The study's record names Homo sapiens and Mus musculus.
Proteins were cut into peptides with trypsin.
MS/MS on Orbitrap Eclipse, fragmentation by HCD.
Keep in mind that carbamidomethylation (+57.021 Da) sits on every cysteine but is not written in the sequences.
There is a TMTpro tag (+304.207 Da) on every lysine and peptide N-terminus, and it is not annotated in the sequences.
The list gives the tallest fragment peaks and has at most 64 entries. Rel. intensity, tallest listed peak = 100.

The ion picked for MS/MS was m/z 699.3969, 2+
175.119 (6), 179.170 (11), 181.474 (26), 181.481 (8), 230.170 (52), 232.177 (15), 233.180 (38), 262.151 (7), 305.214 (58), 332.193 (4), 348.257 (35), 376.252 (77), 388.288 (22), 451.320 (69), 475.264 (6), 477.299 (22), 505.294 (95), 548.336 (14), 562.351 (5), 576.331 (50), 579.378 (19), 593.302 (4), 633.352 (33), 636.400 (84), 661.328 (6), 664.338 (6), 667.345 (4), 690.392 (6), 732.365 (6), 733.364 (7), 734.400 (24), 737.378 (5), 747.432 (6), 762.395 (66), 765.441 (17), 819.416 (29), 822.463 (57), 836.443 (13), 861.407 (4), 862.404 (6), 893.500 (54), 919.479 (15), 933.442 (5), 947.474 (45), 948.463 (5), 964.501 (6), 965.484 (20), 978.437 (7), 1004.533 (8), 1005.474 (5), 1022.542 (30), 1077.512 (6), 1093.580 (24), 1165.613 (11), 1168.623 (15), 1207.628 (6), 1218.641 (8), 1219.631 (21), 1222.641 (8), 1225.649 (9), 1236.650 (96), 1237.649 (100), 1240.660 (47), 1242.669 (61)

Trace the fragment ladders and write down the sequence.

The precursor m/z of 699.3969 at charge 2+ translates to a neutral mass of 1396.779 Da.

y ions read from the C-terminal end; the starting point is water plus a proton (19.018):
y1 451.320: +432.302 = K(+304.21)
y2 579.378: +128.058 = Q
y3 636.400: +57.022 = G
y4 765.441: +129.041 = E
y5 822.463: +57.022 = G
y6 893.500: +71.037 = A
y7 1022.542: +129.042 = E
Mass difference, last y ion to MH+: 375.24 = A with the terminal +304.21

b ladder from the N-terminus, baseline proton = 1.007:
b1 376.252: +375.245 = A with the terminal +304.21
b2 505.294: +129.042 = E
b3 576.331: +71.037 = A
b4 633.352: +57.021 = G
b5 762.395: +129.043 = E
b6 819.416: +57.021 = G
b7 947.474: +128.058 = Q
The whole peptide (MH+ - H2O) lies 432.30 above the last b ion, matching K(+304.21)

Peptide match AEAGEGQK; calc. mass 1396.781 Da.

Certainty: near certain
Assigned peaks: 305.214 (cleaved tag), 348.257 (a1), 376.252 (b1), 451.320 (y1), 477.299 (a2), 505.294 (b2), 548.336 (a3), 562.351 (y2-NH3), 576.331 (b3), 579.378 (y2), 633.352 (b4), 636.400 (y3), 690.392 (precursor-H2O^2+), 734.400 (a5), 747.432 (y4-H2O), 762.395 (b5), 765.441 (y4), 819.416 (b6), 822.463 (y5), 893.500 (y6), 919.479 (a7), 947.474 (b7), 1004.533 (y7-H2O), 1022.542 (y7)